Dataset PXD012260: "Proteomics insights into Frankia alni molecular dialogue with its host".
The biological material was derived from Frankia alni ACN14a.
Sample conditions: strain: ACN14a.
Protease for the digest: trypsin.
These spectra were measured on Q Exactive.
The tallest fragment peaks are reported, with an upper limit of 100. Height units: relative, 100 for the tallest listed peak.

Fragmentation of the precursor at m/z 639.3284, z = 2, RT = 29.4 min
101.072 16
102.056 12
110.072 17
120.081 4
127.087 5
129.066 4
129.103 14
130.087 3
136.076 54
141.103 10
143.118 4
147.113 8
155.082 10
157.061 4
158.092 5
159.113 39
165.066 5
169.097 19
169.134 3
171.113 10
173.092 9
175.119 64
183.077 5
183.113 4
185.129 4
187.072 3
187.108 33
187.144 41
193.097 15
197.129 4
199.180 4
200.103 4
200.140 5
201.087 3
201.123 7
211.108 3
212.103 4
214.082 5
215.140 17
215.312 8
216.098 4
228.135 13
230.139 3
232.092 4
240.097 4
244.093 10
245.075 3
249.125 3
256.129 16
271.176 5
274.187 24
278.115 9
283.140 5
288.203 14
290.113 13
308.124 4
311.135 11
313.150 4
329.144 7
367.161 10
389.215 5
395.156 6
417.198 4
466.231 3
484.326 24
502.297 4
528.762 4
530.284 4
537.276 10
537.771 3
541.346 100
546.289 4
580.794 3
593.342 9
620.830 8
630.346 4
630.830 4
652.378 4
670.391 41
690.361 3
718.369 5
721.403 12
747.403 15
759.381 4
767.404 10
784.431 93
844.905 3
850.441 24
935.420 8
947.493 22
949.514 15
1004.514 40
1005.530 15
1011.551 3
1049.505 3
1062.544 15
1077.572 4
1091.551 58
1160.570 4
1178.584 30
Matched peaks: {"175.119": "y1 +R", "288.203": "y2 +L", "484.326": "y4 +PV", "541.346": "y5 +G", "670.391": "y6 +E", "784.431": "y7 +N", "947.493": "y8 +Y", "1004.514": "y9 +G", "1091.551": "y10 +S", "1178.584": "y11 +S", "187.108": "b2 +VS", "158.092": "y1-NH3", "271.176": "y2-NH3", "652.378": "y6-H2O", "767.404": "y7-NH3", "537.276": "y10-H2O 2+", "537.771": "y10-NH3 2+", "1160.570": "y11-H2O", "580.794": "y11-H2O 2+", "169.097": "b2-H2O", "256.129": "b3-H2O", "313.150": "b4-H2O", "159.113": "a2", "127.087": "int GP-CO", "155.082": "int GP", "169.134": "int PV-CO", "187.072": "int EG", "197.129": "int PV", "214.082": "int SSG-H2O", "216.098": "int NE-CO", "232.092": "int SSG", "244.093": "int NE", "278.115": "int YN", "290.113": "int SGY-H2O", "308.124": "int SGY", "395.156": "int SSGY", "102.056": "imm(E)", "136.076": "imm(Y)"}
Suggested sequence: VSSGYNEGPVLR, 99%
Mods: none
Elemental formula: C55H88N16O19
Calculated monoisotopic mass: 1276.6412 Da
Intensity explained: 61%
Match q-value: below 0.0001
Organism: Frankia alni
Precursor neutral mass: 1276.642 Da
Order taken from the database: P9-V10
Probable co-eluting peptide: TLSDLGASGQTVK, charge 2, m/z 638.84; its peaks: y1 147.113, b2 215.140, b4 417.198, b5 530.284, y8 747.403, y11 1062.544